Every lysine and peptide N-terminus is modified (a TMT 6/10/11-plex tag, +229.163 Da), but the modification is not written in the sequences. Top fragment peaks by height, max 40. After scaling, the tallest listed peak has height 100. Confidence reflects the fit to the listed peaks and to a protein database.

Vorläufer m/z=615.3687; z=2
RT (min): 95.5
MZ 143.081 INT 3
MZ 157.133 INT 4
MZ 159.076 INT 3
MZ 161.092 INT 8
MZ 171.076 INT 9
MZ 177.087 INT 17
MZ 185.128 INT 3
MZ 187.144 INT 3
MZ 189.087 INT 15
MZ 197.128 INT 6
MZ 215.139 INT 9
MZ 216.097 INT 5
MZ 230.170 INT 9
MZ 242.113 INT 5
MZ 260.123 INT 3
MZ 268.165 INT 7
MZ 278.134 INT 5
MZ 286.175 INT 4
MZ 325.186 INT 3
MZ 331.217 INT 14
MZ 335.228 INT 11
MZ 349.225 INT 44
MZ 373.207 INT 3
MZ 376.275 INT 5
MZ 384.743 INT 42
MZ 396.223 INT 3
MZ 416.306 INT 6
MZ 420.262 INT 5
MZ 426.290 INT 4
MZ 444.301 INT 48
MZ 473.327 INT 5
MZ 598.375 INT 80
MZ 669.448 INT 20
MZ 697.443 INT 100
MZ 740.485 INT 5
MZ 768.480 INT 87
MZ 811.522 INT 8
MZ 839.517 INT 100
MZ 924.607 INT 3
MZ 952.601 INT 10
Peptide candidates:
  TLPGVAALTSA [0.99]
Calculated monoisotopic mass: 1228.7230 Da
Bonds covered: 8 of 10
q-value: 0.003
From protein: Phosphoglycerate kinase (Pgk, Q01604)
Residues: 405-415
Measured neutral mass: 1228.723 Da
Peak assignments:
143.081 → internal AA
157.133 → internal AL-CO
159.076 → y2-H2O
161.092 → internal TS-CO
171.076 → internal TS-H2O
177.087 → y2
185.128 → internal AL
187.144 → internal LT-CO
189.087 → internal TS
197.128 → internal LT-H2O
215.139 → internal LT
230.170 → whole tag
260.123 → y3-H2O
268.165 → internal LPG
278.134 → y3
286.175 → internal ALT
325.186 → internal PGVA
331.217 → b1
373.207 → y4-H2O
396.223 → internal PGVAA
416.306 → a2
426.290 → b2-H2O
444.301 → b2
598.375 → b4
669.448 → a5
697.443 → b5
740.485 → a6
768.480 → b6
811.522 → a7
839.517 → b7
924.607 → a8
952.601 → b8

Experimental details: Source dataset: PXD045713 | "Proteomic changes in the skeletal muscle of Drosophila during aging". The sample derives from Drosophila melanogaster. Cleaved with trypsin. The measurements used Orbitrap Fusion as the mass spectrometer and HCD for fragmentation.